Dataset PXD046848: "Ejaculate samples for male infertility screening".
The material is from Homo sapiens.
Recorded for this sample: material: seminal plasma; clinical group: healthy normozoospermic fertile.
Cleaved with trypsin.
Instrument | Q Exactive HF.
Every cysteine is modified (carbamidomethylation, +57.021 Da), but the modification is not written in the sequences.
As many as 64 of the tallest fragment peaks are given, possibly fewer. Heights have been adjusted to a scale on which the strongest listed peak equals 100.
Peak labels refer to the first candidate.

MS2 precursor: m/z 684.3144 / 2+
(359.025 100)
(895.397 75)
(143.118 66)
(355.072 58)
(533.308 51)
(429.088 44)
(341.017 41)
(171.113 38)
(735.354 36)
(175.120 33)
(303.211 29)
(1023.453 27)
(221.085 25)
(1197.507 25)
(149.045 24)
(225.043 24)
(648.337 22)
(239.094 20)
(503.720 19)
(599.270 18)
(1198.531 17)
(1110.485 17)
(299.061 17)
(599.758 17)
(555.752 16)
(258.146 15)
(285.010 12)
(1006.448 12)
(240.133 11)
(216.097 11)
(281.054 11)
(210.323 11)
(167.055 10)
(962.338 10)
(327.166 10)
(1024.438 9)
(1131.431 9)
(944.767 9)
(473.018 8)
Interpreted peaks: y1+ +R 175.120; y2+ +K 303.211; y4+ +TE 533.308; y5+ +N[+0.9840] 648.337; y6+ +S 735.354; y7+ +C 895.397; y8+ +Q 1023.453; y9+ +S 1110.485; y9++ 555.752; y10+ +S 1197.507; y10++ 599.270; b2+ +GL 171.113; b3+ +S 258.146; y8-NH3++ 503.720; b3-H2O+ 240.133; b4-H2O+ 327.166; a2+ 143.118; int. SQ 216.097
Candidate sequences:
- GLSSQCSN[+0.9840]TEKR	0.99
Chemical formula: C52H90N18O23S; Calculated mass: 1366.6147 Da; Matched intensity: 52%; Cleavages seen: 9 of 11; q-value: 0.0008